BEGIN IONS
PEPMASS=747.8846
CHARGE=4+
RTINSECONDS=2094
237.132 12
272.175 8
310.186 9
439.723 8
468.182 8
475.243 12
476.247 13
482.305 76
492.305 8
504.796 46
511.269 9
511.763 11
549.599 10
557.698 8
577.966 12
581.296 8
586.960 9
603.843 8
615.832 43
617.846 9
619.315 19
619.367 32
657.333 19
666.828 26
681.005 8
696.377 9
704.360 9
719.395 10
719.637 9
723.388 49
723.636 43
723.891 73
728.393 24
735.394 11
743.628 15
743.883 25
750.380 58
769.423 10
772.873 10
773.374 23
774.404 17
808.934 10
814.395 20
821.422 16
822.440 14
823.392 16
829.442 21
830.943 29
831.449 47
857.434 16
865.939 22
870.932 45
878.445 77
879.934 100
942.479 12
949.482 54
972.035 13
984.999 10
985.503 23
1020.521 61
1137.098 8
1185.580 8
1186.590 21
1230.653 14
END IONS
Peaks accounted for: 272.175 [y2+] | 482.305 [y4+] | 619.367 [y5+] | 310.186 [y5++] | 821.422 [y7+] | 878.445 [y8+] | 439.723 [y8++] | 949.482 [y9+] | 475.243 [y9++] | 1020.521 [y10+] | 1230.653 [y12+] | 615.832 [y12++] | 237.132 [b2+] | 492.305 [b4+] | 666.828 [b11++] | 772.873 [b13++] | 823.392 [b14++] | 879.934 [b15++] | 586.960 [b15+++] | 619.315 [b16+++] | 984.999 [b17++] | 704.360 [b19+++] | 1185.580 [b22++] | 504.796 [b9-H3PO4++] | 1186.590 [b10-NH3+] | 617.846 [b11-H3PO4++] | 723.891 [b13-H3PO4++] | 774.404 [b14-H3PO4++] | 814.395 [b14-H2O++] | 830.943 [b15-H3PO4++] | 870.932 [b15-H2O++] | 723.388 [prec-H3PO4++++] | 743.628 [prec-NH3++++] | 723.636 [prec-H3PO4++++ isotope] | 743.883 [prec-NH3++++ isotope] | 831.449 [b15-H3PO4++ isotope]
Sequence: HVVRPPPRS(ph)PEPDTLPLAAGSDHPLPR
Match confidence: 99%
Modifications: phosphorylation on S9; Elemental formula: C129H207N40O40P; Monoisotopic mass: 2987.5131 Da; Matched intensity: 73%; Cleavages seen: 14 of 26; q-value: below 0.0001; From protein: F-box/LRR-repeat protein 19 (FBXL19, Q6PCT2); Protein positions: 400-426; Organism: Homo sapiens; Measured neutral mass: 2987.509 Da; Residues the ladder does not order: H1-V2, V3-R4, P5-E11, P12-D13, S21-D22, P24-L25, P26-R27

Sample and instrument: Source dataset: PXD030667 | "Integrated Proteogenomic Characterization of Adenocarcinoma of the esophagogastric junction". Material from Homo sapiens was analysed. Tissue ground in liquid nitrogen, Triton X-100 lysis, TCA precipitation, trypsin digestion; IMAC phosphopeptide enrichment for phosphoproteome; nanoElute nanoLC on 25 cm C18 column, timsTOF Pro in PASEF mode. Enzyme used for proteolysis: trypsin.